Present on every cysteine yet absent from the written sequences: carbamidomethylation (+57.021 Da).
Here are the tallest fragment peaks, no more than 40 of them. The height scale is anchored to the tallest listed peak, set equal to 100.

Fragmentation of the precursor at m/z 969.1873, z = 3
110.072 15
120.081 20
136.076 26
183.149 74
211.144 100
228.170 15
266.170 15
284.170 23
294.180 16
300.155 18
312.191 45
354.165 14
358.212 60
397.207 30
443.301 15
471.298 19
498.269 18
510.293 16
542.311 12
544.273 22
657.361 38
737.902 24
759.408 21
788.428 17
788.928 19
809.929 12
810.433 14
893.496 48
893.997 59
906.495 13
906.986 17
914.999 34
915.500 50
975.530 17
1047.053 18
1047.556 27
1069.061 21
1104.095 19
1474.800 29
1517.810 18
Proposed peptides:
  ADLPLFLGSYPITPASDILHELSK[Carbamyl]HK (confidence 35%)
Observed mass: 2904.540 Da
Ion assignments:
y2 +HK	284.170
y4 +SK[Carbamyl]	542.311
y13	1517.810
y13^2	759.408
y14^2 +T	809.929
y16^2 +PI	914.999
b3 +ADL	300.155
b4 +P	397.207
b5 +L	510.293
b6 +F	657.361
y16-NH3^2	906.495
internal PIT-H2O	294.180
internal PIT	312.191
internal PLF	358.212
internal LPLF	471.298
imm(H)	110.072
imm(F)	120.081
imm(Y)	136.076
y14^2 iso1	810.433
y16^2 iso1	915.500

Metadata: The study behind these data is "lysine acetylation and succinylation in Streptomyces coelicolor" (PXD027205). Organism of origin: Streptomyces coelicolor. Conditions of this sample: strain: M145; material: mycelium cells; medium: TSB with 50 mM glucose; time: log phase, 2 days. The sample was digested using trypsin. Setup: Q Exactive HF-X, HCD.